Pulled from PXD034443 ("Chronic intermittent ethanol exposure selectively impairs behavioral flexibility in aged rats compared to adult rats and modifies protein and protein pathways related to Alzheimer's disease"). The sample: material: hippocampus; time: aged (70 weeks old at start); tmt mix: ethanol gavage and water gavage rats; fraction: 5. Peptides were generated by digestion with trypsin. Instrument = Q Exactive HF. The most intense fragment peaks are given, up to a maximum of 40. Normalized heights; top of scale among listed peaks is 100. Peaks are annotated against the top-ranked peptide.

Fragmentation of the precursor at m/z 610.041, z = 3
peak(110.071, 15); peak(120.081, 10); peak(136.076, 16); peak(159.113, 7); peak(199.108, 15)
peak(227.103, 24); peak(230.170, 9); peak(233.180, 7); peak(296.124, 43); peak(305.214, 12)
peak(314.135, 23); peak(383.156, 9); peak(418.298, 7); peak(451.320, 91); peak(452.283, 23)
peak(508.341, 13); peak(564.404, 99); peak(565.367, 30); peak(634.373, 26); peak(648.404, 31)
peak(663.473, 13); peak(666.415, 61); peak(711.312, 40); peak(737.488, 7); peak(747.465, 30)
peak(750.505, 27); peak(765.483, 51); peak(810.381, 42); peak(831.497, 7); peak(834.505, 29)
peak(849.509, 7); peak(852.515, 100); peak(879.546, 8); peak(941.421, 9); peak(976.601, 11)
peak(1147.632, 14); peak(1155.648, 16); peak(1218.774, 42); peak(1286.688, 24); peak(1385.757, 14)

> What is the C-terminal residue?
It is lysine (K).

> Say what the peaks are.
y1 +K[TMTpro] (451.320); y2 +L (564.404); y3 +V (663.473); y4 +S (750.505); y5 +E (879.546); y6 +P (976.601); b1 +[TMTpro]-F (452.283); b2 +L (565.367); b3 +T (666.415); b4 +V (765.483); b5 +S (852.515); b3-H2O (648.404); b4-H2O (747.465); b5-H2O (834.505); b8-H2O (1147.632); a4 (737.488); int(PE-CO) (199.108); int(PE) (227.103); int(SPE-H2O) (296.124); int(SPE) (314.135); imm. F (120.081); intact tag (305.214)

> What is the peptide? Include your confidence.
[TMTpro]-FLTVSPESVLK[TMTpro], 99%

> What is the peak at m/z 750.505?
m/z 750.505 is y4: the last 4 residues (SVLK), charge 1+.

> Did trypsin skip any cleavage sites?
Zero.

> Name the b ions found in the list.
b1, b2, b3, b4 and b5.